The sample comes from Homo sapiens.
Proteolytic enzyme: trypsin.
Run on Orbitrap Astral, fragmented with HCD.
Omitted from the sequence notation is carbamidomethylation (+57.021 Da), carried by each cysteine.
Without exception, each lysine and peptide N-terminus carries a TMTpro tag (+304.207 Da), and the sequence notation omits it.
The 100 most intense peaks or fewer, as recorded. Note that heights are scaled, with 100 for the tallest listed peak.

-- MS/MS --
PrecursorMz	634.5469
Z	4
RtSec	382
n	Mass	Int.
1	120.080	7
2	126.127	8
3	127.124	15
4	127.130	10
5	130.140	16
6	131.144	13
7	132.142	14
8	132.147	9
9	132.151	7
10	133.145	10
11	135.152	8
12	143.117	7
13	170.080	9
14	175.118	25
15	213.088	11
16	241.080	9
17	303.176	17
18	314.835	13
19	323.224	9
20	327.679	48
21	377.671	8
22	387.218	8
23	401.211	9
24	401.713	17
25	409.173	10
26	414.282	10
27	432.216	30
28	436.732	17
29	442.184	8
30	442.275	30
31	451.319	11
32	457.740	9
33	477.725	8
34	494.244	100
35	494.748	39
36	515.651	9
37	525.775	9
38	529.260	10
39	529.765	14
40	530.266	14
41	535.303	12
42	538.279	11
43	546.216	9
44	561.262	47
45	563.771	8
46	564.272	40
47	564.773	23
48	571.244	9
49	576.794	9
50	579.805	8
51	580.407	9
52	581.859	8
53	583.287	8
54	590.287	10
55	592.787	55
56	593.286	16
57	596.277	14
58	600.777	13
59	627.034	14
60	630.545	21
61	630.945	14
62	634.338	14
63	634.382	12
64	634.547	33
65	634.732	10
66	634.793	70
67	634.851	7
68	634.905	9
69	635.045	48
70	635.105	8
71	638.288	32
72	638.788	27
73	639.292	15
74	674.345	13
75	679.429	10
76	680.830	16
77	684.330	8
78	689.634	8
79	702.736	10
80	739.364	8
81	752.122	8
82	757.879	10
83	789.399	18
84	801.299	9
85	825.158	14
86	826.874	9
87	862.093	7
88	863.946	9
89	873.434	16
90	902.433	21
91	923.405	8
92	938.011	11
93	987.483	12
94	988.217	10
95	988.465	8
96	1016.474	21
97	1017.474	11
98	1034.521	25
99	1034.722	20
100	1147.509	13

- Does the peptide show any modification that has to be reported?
  No reportable modification.

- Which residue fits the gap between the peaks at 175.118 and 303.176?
  Here the gap is 128.058, a match for glutamine (Q) with its residue mass of 128.059.

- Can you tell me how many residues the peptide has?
  A total of 19 residues.

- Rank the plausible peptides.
  HPDFADACGLMNNNIEEQR
P(correct): 99%
Alternatives: none in contention

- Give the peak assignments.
  y1 = 175.118, y2 = 303.176, y3 = 432.216, y4 = 561.262, y5 = 674.345, y7 = 902.433, y8 = 1016.474, y9 = 1147.509, b1 = 442.275, b3(2+) = 327.679, b4(2+) = 401.211, b5(2+) = 436.732, b6 = 987.483, b6(2+) = 494.244, b7(2+) = 529.765, b9(2+) = 638.288, b8-H2O(2+) = 600.777, a1 = 414.282, precursor(4+) = 634.547, int(PDFAD) = 546.216, immonium F = 120.080, tag reporter = 126.127, tag reporter = 127.124, tag reporter = 127.130, tag reporter = 130.140, tag reporter = 131.144, tag reporter = 132.142, tag reporter = 132.147, tag reporter = 132.151, tag reporter = 133.145, tag reporter = 135.152, b6(2+) iso1 = 494.748, b7(2+) iso1 = 530.266, precursor(4+) iso1 = 634.793, precursor(4+) iso2 = 635.045, b9(2+) iso1 = 638.788, b9(2+) iso2 = 639.292, y8 iso1 = 1017.474